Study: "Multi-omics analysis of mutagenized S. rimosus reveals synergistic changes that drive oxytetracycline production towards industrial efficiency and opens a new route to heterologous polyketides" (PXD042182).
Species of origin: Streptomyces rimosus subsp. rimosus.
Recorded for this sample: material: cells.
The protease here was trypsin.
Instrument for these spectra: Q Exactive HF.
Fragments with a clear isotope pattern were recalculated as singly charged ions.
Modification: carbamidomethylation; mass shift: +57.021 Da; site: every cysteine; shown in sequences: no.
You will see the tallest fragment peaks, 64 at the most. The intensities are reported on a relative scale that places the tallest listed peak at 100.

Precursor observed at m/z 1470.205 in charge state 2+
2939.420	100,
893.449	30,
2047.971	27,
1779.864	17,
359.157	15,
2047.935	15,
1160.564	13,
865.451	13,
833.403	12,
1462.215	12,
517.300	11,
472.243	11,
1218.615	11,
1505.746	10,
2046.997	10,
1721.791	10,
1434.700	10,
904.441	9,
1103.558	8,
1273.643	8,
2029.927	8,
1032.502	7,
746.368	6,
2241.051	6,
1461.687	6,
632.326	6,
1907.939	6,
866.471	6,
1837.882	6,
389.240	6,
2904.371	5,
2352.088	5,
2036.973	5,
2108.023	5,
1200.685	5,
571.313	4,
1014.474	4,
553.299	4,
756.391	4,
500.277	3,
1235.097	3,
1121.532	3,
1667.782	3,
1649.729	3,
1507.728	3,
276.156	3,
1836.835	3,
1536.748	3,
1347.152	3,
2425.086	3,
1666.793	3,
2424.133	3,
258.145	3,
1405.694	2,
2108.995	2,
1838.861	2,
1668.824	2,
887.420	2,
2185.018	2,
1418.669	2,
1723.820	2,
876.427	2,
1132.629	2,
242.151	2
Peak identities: 276.16 (y_2), 389.24 (y_3), 517.30 (y_4), 632.33 (y_5), 746.37 (y_6), 833.40 (y_7), 904.44 (y_8), 1032.50 (y_9), 1160.56 (y_11), 1273.64 (y_12), 1505.75 (y_14), 1721.79 (y_16), 1836.84 (y_17), 2047.00 (y_19), 2241.05 (y_21), 359.16 (b_3), 472.24 (b_4), 571.31 (b_5), 756.39 (b_7), 893.45 (b_8), 1218.62 (b_11), 1434.70 (b_13), 1666.79 (b_15), 1779.86 (b_16), 1907.94 (b_18), 258.15 (y_2-H2O), 500.28 (y_4-NH3), 887.42 (y_8-NH3), 2029.93 (y_19-NH3), 2352.09 (y_22-NH3), 553.30 (b_5-H2O), 876.43 (b_8-NH3), 865.45 (a_8), 1461.69 (p-NH3²⁺), 2939.42 (p), 242.15 (int(QI)), 1667.78 (b_15 13C)
Ranked matches: {"TEQIVQGHPLDTDTMIGAQASNDQLEK": 0.99}
Explained intensity: 74%; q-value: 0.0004; Protein match: EPTC-inducible aldehyde dehydrogenase (thcA, A0ABY3YSX5); Organism: Streptomyces rimosus; Residues the ladder does not order: T1-Q3, P9-L10, T12-D13, T14-M15, G17-A18, E26-K27